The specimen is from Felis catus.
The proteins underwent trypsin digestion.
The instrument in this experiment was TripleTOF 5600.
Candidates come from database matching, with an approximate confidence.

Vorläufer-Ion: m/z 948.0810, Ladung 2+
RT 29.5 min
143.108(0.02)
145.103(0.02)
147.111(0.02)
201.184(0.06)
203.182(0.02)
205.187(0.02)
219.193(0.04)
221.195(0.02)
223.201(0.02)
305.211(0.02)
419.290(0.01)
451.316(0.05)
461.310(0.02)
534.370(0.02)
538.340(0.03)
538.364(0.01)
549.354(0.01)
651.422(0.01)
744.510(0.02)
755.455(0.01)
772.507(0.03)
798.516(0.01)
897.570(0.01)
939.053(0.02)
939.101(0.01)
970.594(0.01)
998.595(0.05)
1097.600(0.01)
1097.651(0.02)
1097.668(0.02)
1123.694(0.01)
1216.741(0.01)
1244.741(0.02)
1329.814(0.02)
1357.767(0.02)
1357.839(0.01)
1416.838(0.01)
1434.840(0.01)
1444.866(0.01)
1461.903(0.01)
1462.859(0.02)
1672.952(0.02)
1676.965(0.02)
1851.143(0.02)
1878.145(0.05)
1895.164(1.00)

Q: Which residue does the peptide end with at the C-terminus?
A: Lysine, symbol K.

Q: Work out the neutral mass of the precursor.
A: The calculation (m/z − 1.00728) × 2 returns 1894.147 Da.

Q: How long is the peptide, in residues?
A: The peptide has 11 residues.

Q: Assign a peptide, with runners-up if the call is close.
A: [iTRAQ8plex]-RTPLPEVFLSK[iTRAQ8plex] - high

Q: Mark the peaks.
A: 305.211 (whole tag); 451.316 (y1); 461.310 (b1); 534.370 (a2); 538.340 (y2); 651.422 (y3); 772.507 (b4); 798.516 (y4); 897.570 (y5); 970.594 (a6); 998.595 (b6); 1097.668 (b7); 1216.741 (a8); 1244.741 (b8); 1329.814 (a9); 1357.839 (b9); 1416.838 (y10-H2O); 1434.840 (y10); 1444.866 (b10); 1895.164 (prec)

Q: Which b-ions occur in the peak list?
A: b1, b4, b6, b7, b8, b9 and b10.

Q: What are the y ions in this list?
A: y1, y2, y3, y4, y5 and y10.

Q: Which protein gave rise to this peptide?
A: Vitamin D-binding protein (GC, A0ABI7XRM3), residues 353 to 363.